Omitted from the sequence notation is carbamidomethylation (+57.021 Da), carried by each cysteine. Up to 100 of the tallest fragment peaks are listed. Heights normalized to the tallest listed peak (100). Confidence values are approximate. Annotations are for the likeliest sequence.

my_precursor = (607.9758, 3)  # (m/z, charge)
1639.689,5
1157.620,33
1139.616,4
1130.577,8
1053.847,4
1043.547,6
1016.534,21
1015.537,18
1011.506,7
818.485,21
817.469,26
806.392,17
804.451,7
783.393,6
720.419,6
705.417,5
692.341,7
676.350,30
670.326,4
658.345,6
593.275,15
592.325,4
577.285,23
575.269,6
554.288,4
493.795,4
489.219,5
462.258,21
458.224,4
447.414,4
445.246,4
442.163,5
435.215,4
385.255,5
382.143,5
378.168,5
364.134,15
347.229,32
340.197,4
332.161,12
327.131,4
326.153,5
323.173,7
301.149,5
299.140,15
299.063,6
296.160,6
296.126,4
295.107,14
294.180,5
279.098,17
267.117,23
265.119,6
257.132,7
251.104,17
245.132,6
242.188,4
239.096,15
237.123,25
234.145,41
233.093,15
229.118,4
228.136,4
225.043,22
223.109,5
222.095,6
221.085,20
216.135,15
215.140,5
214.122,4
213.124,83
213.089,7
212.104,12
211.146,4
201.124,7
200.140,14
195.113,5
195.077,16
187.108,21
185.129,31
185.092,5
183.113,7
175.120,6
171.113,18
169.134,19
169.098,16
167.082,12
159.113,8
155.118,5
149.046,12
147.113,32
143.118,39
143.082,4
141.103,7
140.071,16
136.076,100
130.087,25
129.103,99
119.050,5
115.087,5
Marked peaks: 147.113 (y1), 234.145 (y2), 347.229 (y3), 462.258 (y4), 577.285 (y5), 676.350 (y6), 804.451 (y7), 1015.537 (y9), 658.345 (y12++), 213.124 (b2), 129.103 (y1-H2O), 130.087 (y1-NH3), 216.135 (y2-H2O), 195.113 (b2-H2O), 326.153 (b3-H2O), 489.219 (b4-H2O), 185.129 (a2), 301.149 (internal-SVN), 340.197 (internal-PNK), 364.134 (internal-MYS-H2O), 382.143 (internal-MYS), 458.224 (internal-KVDD), 136.076 (imm(Y)), 1016.534 (y9 iso1)
Match: (+42.01)-GLMYSVNPNKVDDLSK [very strong, 99%]
Chemical formula: C79H128N20O27S
Precursor mass error: +4.2 ppm
Intensity explained: 45%
Source protein: Gastrokine-1 (GKN1, Q9NS71)
Position in protein: 118-133
Taxon: Homo sapiens
Precursor neutral mass: 1820.906 Da
Order not fixed by the main ion series: G1-L2, M3-Y4, S5-N7, P8-N9

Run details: Species: Homo sapiens. Proteolysis was carried out with trypsin. For these spectra the fragmentation method was HCD.